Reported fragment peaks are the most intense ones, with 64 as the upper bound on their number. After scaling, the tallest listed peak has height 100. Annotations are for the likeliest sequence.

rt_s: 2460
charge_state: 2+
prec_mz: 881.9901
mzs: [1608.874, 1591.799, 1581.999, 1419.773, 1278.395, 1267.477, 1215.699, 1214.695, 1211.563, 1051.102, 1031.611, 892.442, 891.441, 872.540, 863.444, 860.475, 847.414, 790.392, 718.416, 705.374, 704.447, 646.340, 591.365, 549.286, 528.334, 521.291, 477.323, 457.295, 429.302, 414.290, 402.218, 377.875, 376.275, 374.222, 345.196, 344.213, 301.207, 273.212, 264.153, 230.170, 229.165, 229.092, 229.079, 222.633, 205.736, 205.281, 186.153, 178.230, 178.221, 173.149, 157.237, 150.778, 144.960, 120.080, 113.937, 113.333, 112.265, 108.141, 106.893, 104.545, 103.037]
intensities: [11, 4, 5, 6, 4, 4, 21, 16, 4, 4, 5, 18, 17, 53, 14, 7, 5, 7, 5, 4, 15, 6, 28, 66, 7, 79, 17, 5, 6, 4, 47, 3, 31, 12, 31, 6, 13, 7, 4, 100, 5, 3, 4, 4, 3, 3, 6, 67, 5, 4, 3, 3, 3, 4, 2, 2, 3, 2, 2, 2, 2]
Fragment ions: 230.17 intact tag, 521.29 a3, 549.29 b3, 872.54 y6, 402.22 b2, 345.20 b1, 376.28 y1, 591.37 y3, 1215.70 y10+i, 892.44 b7+i, 891.44 b7, 477.32 y2, 1214.70 y10, 704.45 y4, 863.44 a7, 374.22 a2, 790.39 b6, 646.34 b4, 120.08 immonium F
Putative peptide: (tmt)-DGFPSGTPALNTK(tmt) 99%
Elemental formula: C73[13C]8H129N17[15N]2O24 | Error: -0.6 ppm | Share of listed intensity explained: 70% | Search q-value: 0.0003 | Species: Rattus norvegicus | Precursor neutral mass: 1761.966 Da | Stretches of unproven order: S5-G6, P8-A9

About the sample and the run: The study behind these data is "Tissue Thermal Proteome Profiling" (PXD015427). Taxon: Rattus norvegicus. Protease: trypsin. Acquired on Q Exactive with HCD.